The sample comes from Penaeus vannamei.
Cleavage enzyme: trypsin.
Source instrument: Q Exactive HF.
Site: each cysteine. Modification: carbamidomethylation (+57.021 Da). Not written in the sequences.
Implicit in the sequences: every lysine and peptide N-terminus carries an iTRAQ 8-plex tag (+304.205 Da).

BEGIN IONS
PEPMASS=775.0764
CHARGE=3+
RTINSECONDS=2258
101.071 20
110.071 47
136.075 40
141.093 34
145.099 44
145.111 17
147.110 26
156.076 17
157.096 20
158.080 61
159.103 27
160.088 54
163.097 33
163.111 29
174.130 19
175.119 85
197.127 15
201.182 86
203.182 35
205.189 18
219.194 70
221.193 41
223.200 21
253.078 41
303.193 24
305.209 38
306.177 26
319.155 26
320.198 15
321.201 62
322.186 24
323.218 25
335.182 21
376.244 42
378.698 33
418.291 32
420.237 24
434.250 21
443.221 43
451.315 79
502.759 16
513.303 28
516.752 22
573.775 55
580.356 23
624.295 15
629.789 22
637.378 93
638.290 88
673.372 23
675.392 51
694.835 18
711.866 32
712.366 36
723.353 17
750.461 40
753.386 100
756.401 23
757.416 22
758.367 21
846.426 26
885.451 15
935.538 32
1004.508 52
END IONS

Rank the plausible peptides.
* AHQDEFNELGQLGEK (confidence 99%)

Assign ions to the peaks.
| m/z | ion |
|---|---|
| 101.071 | Imm-Q |
| 110.071 | Imm-H |
| 305.209 | whole tag |
| 376.244 | b1 |
| 378.698 | b4(2+) |
| 443.221 | b5(2+) |
| 451.315 | y1 |
| 513.303 | b2 |
| 516.752 | b6(2+) |
| 573.775 | b7(2+) |
| 580.356 | y2 |
| 629.789 | b8-NH3(2+) |
| 637.378 | y3 |
| 638.290 | b8(2+) |
| 694.835 | b9(2+) |
| 723.353 | b10(2+) |
| 750.461 | y4 |
| 935.538 | y6 |

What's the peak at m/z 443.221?
The ion at m/z 443.221 is b5(2+), corresponding to the first 5 residues (AHQDE), charge 2+.

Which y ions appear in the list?
y1, y2, y3, y4 and y6.

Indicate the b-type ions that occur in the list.
b1, b2, b4, b5, b6, b7, b8, b9 and b10.

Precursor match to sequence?
Error +0.4 ppm vs. calculated m/z 775.0761.